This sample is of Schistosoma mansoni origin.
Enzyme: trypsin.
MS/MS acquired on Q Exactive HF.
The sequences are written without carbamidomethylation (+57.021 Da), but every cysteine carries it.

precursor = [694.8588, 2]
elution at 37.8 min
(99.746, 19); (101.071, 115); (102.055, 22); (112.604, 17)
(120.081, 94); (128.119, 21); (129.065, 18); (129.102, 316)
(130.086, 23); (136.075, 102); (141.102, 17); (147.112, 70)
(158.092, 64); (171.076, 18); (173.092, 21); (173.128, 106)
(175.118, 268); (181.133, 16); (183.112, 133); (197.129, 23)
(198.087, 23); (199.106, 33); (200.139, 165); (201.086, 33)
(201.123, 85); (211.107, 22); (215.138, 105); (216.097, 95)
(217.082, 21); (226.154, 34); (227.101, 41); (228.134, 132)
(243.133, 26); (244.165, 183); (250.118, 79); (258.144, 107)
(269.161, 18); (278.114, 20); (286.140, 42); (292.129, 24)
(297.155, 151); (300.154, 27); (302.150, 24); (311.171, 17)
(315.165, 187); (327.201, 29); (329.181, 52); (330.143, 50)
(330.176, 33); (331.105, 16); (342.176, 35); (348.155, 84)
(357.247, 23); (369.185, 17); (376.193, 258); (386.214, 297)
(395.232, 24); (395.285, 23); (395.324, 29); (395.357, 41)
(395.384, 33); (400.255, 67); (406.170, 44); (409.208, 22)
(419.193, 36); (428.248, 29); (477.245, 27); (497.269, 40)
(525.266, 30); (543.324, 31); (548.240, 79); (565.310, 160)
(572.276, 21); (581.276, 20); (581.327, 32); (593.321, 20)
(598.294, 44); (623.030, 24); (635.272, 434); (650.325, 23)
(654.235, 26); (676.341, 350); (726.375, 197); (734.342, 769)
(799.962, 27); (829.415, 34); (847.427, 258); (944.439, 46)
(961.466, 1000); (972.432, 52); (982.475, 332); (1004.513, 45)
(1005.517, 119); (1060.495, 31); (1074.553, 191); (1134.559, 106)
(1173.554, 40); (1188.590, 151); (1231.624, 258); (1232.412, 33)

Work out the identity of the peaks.
961.466 [y10], 734.342 [y8], 635.272 [y7], 175.118 [y1], 376.193 [y4], 847.427 [y9], 1074.553 [y11], 315.165 [b3], 200.139 [int(NI-CO)], 297.155 [b3-H2O], 1188.590 [y12], 183.112 [b2-H2O], 228.134 [int(NI)], 173.128 [a2], 216.097 [int(TN)], 201.123 [b2], 548.240 [y6], 400.255 [a4], 158.092 [y1-NH3], 329.181 [int(TNI)], 944.439 [y10-NH3], 342.176 [int(NIN)], 829.415 [y9-H2O], 525.266 [b5-NH3], 428.248 [b4], 327.201 [int(NIV)], 198.087 [int(TN-H2O)], 311.171 [int(TNI-H2O)]

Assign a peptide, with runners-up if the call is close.
VTNINIVSGDGGSR - 99%

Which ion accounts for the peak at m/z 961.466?
The ion observed at m/z 961.466 is y10. It represents the last 10 residues (NIVSGDGGSR), charge 1+.

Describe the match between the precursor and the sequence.
m/z calculated: 694.8601. Resulting error: -1.8 ppm.